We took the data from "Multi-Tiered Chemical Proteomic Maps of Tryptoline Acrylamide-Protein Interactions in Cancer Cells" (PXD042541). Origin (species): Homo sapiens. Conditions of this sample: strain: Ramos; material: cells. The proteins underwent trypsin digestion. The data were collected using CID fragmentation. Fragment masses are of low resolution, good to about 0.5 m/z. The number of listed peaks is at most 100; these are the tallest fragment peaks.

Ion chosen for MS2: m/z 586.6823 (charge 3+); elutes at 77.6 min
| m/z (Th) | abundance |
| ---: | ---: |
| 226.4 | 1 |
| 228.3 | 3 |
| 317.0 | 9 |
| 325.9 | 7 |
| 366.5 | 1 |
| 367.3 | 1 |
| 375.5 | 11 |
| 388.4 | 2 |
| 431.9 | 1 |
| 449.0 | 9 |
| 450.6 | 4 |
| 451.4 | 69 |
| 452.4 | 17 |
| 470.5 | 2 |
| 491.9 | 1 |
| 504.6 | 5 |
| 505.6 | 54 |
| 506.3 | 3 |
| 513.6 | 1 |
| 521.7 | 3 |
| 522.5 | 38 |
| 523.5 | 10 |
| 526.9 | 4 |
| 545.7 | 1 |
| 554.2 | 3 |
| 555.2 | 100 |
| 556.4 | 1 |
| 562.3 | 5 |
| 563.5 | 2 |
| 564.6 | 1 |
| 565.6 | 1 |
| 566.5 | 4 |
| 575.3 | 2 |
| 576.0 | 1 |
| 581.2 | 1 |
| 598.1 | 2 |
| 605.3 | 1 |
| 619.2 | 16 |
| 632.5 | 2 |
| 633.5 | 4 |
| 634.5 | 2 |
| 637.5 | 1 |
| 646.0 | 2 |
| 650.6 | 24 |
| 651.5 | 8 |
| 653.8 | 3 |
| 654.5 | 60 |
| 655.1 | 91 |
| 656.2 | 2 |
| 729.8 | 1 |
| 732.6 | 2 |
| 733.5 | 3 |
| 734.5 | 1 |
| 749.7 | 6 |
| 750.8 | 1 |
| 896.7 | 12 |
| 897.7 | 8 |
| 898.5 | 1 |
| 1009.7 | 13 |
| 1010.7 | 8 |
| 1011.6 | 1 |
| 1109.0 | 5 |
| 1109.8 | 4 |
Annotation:
y3++ 325.9
y4++ 375.5
b5++ 449.0
y1 451.4
y1 M+1 452.4
b6++ 505.6
y2 522.5
y2 M+1 523.5
b7++ 555.2
b8++ 619.2
y3-H2O 632.5
y3-NH3 633.5
y3 650.6
y3 M+1 651.5
b9++ 654.5
b4 733.5
b4 M+1 734.5
y4 749.7
y4 M+1 750.8
b5 896.7
b5 M+1 897.7
b6 1009.7
b6 M+1 1010.7
Best candidate: [TMTpro]-EIDAYIVQAK[TMTpro]
Posterior probability: 0.99
Molecular formula: C68[13C]14H134N14[15N]4O23; Mass error: +1.7 ppm; Explained intensity: 72%; Bonds covered: 6 of 9; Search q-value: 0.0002; Taxon: Homo sapiens; Residues the ladder does not order: E1-A4